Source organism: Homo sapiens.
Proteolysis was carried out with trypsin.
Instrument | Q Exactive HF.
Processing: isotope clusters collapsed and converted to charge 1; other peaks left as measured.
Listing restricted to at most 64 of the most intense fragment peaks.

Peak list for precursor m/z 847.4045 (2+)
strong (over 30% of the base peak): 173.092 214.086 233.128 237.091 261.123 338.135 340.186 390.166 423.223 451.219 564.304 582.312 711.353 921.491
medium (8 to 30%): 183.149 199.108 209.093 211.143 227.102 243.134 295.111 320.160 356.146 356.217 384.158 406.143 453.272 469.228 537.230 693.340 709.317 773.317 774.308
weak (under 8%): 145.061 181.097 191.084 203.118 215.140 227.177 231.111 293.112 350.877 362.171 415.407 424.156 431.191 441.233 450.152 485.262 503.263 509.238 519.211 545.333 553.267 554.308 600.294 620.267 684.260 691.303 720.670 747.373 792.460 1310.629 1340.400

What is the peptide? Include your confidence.
EPELLEPIPYEFM(ox)A
Match probability: 99%

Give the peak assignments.
  237.091 y2
  384.158 y3
  773.317 y6
  227.102 b2
  356.146 b3
  469.228 b4
  582.312 b5
  711.353 b6
  921.491 b8
  173.092 y2-CH4SO
  320.160 y3-CH4SO
  709.317 y6-CH4SO
  209.093 b2-H2O
  338.135 b3-H2O
  451.219 b4-H2O
  564.304 b5-H2O
  693.340 b6-H2O
  199.108 a2
  441.233 a4
  183.149 int(PI-CO)
  211.143 int(PI)
  215.140 int(EL-CO)
  227.177 int(LL)
  233.128 int(PY-CO)
  243.134 int(EL)
  261.123 int(PY)
  293.112 int(YE)
  295.111 int(FM(ox))
  340.186 int(PEL)
  356.217 int(ELL)
  390.166 int(PYE)
  406.143 int(EFM(ox)-H2O)
  424.156 int(EFM(ox))
  453.272 int(PELL)
  485.262 int(ELLE)
  537.230 int(PYEF)
  747.373 int(PIPYEF)

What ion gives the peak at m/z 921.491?
Assignment for m/z 921.491: b8, i.e. the first 8 residues (EPELLEPI), charge 1+.